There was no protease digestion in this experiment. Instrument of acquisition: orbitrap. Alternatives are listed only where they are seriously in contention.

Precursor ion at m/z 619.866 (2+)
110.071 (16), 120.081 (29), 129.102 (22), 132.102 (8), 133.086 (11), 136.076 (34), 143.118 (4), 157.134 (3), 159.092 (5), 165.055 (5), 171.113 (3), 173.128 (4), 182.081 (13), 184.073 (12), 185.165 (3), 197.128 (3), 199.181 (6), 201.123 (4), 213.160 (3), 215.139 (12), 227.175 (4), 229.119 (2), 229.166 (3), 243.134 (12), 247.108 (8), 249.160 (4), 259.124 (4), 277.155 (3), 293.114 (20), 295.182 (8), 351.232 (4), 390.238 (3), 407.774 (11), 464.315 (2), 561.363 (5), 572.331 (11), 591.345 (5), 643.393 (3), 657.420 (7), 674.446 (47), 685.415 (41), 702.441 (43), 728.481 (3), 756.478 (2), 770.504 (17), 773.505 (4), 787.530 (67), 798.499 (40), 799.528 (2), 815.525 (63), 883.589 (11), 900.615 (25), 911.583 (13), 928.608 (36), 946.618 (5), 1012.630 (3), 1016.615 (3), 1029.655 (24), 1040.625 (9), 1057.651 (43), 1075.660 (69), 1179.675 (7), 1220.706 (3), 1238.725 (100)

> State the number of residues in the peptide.
Peptide length = 9 residues.

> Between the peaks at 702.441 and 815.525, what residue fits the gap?
Here the gap is 113.084, a match for leucine or isoleucine (L/I) with its residue mass of 113.084.

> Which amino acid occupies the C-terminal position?
Tyrosine [Y].

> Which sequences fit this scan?
RRIYLILEY
Confidence: 99%

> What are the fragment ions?
182.081 (y1), 295.182 (b4^2), 702.441 (b5), 815.525 (b6), 928.608 (b7), 1057.651 (b8), 293.114 (y2-18), 572.331 (b4-17), 685.415 (b5-17), 798.499 (b6-17), 911.583 (b7-17), 1040.625 (b8-17), 674.446 (a5), 787.530 (a6), 900.615 (a7), 1029.655 (a8), 1238.725 (parent), 390.238 (IYL internal), 136.076 (immonium Y)

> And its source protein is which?
Aurora kinase B (AURKB, Q96GD4), residues 148 to 156.

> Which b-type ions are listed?
b4, b5, b6, b7 and b8.

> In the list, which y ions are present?
y1.

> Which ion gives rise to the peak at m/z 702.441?
The peak at m/z 702.441 is the ion b5, which here means the first 5 residues (RRIYL), charge 1+.